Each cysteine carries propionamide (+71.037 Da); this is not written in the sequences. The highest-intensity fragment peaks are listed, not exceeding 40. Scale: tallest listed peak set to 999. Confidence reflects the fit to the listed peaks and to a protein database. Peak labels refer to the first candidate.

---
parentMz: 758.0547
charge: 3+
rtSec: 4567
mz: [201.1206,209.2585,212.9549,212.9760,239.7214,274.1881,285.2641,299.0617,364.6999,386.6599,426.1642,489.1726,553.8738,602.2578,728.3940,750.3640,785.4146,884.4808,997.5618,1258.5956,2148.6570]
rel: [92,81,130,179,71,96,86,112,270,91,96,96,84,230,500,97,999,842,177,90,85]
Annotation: 274.1881 = y2, 728.3940 = y6, 364.6999 = y6++, 785.4146 = y7, 884.4808 = y8, 997.5618 = y9, 489.1726 = b5, 602.2578 = b6
Top hit: GGCEAIVDTGTSLIVGPVEEVR (0.90)
Modified residues: only the fixed ones
Molecular formula: C96H162N26O35S
Monoisotopic mass: 2271.1417 Da
Error: +0.3 ppm
Matched intensity: 71%
Cleavages seen: 7 of 21
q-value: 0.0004
Precursor neutral mass: 2271.142 Da
Residues whose order the peaks leave open: G1-A5, V7-L13, P17-E20, V21-R22

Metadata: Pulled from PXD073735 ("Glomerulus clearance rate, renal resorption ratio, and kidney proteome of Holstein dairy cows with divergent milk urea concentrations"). Organism of origin: Bos taurus. Conditions of this sample: strain: German Holstein; material: kidney cortex and medulla; medium: total mixed ration, 15% crude protein. The protease here was trypsin. The peptides were measured on Q Exactive HF.